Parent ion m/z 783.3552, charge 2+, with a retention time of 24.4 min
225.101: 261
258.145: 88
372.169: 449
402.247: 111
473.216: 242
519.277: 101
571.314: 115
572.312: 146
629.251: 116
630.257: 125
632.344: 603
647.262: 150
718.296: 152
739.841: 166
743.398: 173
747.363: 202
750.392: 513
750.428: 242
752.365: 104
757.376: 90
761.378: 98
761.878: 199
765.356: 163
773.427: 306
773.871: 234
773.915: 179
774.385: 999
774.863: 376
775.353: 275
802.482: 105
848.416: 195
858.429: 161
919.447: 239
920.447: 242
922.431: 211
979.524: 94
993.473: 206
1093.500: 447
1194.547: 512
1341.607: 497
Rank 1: SHFTC(pam)ATDTENIR
Confidence in the match: 0.99
Could also be: nothing close
Modified residues: propionamide on C5; Theoretical neutral mass: 1564.6940 Da; Bond coverage: 9 of 12; Observed mass: 1564.696 Da; Peptide ends: one end was not made by the enzyme; Order not shown by the fragments: T9-E10, N11-R13
Assignments:
m/z 402.247: y3
m/z 632.344: y5
m/z 747.363: y6
m/z 848.416: y7
m/z 919.447: y8
m/z 1093.500: y9
m/z 1194.547: y10
m/z 1341.607: y11
m/z 739.841: y12²⁺
m/z 225.101: b2
m/z 372.169: b3
m/z 473.216: b4
m/z 647.262: b5
m/z 718.296: b6
m/z 629.251: b5-H2O
m/z 920.447: y8 iso1

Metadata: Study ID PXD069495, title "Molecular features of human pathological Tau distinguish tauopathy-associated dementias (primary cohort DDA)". The sample derives from Homo sapiens. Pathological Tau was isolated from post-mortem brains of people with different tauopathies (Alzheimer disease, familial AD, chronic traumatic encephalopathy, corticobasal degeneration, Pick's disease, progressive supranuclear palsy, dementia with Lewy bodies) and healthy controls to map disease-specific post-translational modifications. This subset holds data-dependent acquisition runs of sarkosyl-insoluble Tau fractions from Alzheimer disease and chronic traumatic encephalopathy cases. Recorded for this sample: material: cerebral cortex; clinical group: Alzheimer disease; extract: sarkosyl-insoluble fraction. Cleavage enzyme: trypsin. The instrument in this experiment was timsTOF Pro.